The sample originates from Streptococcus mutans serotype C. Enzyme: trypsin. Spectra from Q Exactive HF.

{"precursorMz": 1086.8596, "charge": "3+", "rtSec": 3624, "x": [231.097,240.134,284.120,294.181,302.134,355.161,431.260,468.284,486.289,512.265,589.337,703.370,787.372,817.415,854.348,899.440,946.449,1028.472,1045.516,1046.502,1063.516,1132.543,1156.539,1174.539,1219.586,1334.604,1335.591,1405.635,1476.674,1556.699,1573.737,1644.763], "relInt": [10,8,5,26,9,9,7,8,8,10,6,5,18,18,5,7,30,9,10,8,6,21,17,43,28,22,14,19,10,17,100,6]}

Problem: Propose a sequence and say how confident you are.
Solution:
- LTATVQESSEQPITEAPAADSSVENNSANAVK (0.99)

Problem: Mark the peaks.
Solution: 231.097: internal TE; 240.134: internal APA; 284.120: internal TEA-H2O; 302.134: internal TEA; 355.161: internal EQP; 431.260: y4; 468.284: b5-H2O; 486.289: b5; 512.265: internal PITEA; 589.337: y6; 703.370: y7; 787.372: y16++; 817.415: y8; 899.440: b9-H2O; 946.449: y9; 1028.472: b10-H2O; 1045.516: y10; 1046.502: b10; 1132.543: y11; 1156.539: b11-H2O; 1174.539: b11; 1219.586: y12; 1334.604: y13; 1405.635: y14; 1476.674: y15; 1556.699: y16-NH3; 1573.737: y16; 1644.763: y17

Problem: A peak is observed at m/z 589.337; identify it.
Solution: At m/z 589.337 the ion is y6, which denotes the last 6 residues (SANAVK), charge 1+.

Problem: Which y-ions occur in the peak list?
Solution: y4, y6, y7, y8, y9, y10, y11, y12, y13, y14, y15, y16 and y17.

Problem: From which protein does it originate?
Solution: Glucan-binding protein A (gbpA, A0A060N4E7), residues 52 to 83; number of other genes with the same peptide: 1.

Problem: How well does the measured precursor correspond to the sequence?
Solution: The calculated m/z is 1086.8585, so the error is +1.1 ppm.